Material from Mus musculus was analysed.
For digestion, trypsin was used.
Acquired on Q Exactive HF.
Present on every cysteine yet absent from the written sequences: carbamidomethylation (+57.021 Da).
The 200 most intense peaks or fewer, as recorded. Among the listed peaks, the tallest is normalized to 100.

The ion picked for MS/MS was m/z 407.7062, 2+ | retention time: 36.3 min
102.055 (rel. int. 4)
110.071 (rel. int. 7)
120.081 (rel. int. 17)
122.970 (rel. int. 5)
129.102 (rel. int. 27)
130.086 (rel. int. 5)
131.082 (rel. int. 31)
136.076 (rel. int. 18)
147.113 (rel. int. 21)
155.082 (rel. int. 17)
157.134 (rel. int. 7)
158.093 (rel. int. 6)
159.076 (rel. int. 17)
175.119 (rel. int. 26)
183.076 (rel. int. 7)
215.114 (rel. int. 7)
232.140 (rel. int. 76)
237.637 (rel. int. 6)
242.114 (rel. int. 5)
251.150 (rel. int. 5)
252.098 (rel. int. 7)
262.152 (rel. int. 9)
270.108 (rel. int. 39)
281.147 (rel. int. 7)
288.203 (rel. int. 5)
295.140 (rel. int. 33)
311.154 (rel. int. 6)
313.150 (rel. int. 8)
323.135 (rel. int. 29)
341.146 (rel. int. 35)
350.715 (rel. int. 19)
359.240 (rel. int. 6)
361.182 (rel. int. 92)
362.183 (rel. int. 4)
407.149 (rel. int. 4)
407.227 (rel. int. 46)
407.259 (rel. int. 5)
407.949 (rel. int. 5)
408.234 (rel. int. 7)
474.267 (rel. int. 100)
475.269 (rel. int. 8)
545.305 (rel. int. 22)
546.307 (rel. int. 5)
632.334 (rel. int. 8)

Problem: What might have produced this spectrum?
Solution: [Gln->pyro-Glu]-QASALEGR (99%)

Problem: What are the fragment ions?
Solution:
| m/z | ion |
|---|---|
| 175.119 | y1 |
| 232.140 | y2 |
| 361.182 | y3 |
| 474.267 | y4 |
| 237.637 | y4^2 |
| 545.305 | y5 |
| 632.334 | y6 |
| 183.076 | b2 |
| 270.108 | b3 |
| 341.146 | b4 |
| 158.093 | y1-NH3 |
| 215.114 | y2-NH3 |
| 252.098 | b3-H2O |
| 323.135 | b4-H2O |
| 155.082 | a2 |
| 242.114 | a3 |
| 313.150 | a4 |
| 131.082 | internal AS-CO |
| 159.076 | internal AS |
| 102.055 | Imm-E |
| 362.183 | y3 13C |
| 475.269 | y4 13C |
| 546.307 | y5 13C |

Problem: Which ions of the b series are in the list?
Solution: b2, b3 and b4.